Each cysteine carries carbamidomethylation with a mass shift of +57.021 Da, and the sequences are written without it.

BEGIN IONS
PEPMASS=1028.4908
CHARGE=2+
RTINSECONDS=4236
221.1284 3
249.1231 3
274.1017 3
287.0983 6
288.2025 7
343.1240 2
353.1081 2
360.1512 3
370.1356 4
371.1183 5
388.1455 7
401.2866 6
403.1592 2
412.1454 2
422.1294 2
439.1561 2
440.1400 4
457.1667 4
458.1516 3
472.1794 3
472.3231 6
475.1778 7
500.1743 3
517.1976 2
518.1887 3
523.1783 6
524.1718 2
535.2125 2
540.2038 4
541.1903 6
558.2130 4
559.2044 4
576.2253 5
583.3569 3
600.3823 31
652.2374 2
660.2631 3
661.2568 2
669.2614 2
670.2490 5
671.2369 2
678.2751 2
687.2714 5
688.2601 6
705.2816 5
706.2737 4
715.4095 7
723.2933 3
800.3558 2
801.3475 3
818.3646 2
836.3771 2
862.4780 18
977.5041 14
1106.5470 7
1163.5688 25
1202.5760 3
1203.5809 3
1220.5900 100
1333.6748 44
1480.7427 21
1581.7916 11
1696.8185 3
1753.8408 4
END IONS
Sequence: STNGDTFLGGEDFDQALLR
Confidence: very strong
Modifications: none | Molecular formula: C88H134N24O33 | Monoisotopic mass: 2054.9545 Da | Mass error: +6.1 ppm | Source protein: Stress-70 protein, mitochondrial (HSPA9, P38646) | Position in protein: 266-284 | Neutral mass: 2054.967 Da | Stretches of unproven order: S1-N3, L18-R19
Annotation: y2 (288.2025), y3 (401.2866), y4 (472.3231), y5 (600.3823), y6 (715.4095), y7 (862.4780), y8 (977.5041), y9 (1106.5470), y10 (1163.5688), y11 (1220.5900), y12 (1333.6748), y13 (1480.7427), y14 (1581.7916), y15 (1696.8185), y16 (1753.8408), b4 (360.1512), b5 (475.1778), b6 (576.2253), b7 (723.2933), b8 (836.3771), y5-NH3 (583.3569), y11-H2O (1202.5760), b4-NH3 (343.1240), b5-H2O (457.1667), b5-NH3 (458.1516), b6-H2O (558.2130), b6-NH3 (559.2044), b7-H2O (705.2816), b7-NH3 (706.2737), b8-H2O (818.3646), internal TF-CO (221.1284), internal TF (249.1231), internal GDT (274.1017), internal NGD (287.0983), internal TNGD (388.1455), y11-H2O 13C (1203.5809)

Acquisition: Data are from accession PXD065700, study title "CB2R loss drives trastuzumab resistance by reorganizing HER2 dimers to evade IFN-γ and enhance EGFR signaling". Species of origin: Homo sapiens. Sample conditions: strain: HEK293T; material: cells; genotype: wild type. The enzyme used for digestion was trypsin. MS2 spectra: HCD, acquired on Q Exactive.